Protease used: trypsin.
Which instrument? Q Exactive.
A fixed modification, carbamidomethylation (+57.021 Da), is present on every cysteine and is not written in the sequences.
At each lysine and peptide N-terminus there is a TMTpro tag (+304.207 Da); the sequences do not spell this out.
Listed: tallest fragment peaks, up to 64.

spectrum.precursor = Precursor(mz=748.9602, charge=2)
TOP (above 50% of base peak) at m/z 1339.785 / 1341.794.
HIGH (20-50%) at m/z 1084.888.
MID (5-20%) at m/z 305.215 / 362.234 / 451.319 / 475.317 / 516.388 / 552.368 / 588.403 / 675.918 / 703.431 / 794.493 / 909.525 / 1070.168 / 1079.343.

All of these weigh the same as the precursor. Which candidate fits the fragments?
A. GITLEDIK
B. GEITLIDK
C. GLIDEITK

C, sequence GLIDEITK.

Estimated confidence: firm
Interpreted peaks:
  305.22 intact tag
  362.23 b1
  451.32 y1
  475.32 b2
  552.37 y2
  588.40 b3
  703.43 b4
  794.49 y4
  909.53 y5